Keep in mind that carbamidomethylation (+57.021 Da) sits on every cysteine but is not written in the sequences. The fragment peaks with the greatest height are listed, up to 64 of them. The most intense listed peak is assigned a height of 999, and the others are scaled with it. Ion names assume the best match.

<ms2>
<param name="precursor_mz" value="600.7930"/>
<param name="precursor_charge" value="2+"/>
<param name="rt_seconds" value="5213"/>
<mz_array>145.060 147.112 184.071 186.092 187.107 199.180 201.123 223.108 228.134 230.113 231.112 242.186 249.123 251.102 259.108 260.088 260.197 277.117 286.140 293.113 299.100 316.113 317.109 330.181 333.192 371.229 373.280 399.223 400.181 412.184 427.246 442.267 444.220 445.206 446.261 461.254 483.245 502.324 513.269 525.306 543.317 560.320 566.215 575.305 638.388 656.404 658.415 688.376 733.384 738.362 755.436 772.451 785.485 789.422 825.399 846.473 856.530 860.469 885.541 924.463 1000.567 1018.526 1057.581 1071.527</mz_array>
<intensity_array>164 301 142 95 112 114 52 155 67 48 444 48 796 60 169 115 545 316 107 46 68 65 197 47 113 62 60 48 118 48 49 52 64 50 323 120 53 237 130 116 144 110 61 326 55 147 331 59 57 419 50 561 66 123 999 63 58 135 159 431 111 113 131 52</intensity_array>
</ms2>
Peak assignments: 825.399 = y7, 249.123 = a2, 260.197 = y2, 924.463 = y8, 738.362 = y6, 575.305 = y5, 446.261 = y4, 277.117 = b2, 147.112 = y1, 259.108 = b2-H2O, 223.108 = internal-SY-CO, 187.107 = internal-VS, 316.113 = internal-EGE, 371.229 = y3-H2O, 251.102 = internal-SY, 1071.527 = y9, 445.206 = b4-H2O, 242.186 = y2-H2O, 293.113 = internal-YE
Interpretation: EFVSYEGELK
ID confidence: almost certain
PTMs: none
Formula: C55H81N11O19
Theoretical neutral mass: 1199.5710 Da
Mass error: +0.4 ppm
Explained intensity: 49%
Cleavages seen: 8 of 9
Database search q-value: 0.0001
Protein match: YicC family protein (B9G79_11030, A0A1Z3N9B0)

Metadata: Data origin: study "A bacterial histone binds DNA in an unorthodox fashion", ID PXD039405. Conditions of this sample: organism: Bdellovibrio bacteriovorus; material: cells; extract: whole cell extract; method: Q Exactive, HCD, 120 min gradient. Digestion enzyme: trypsin. MS/MS fragmentation: HCD.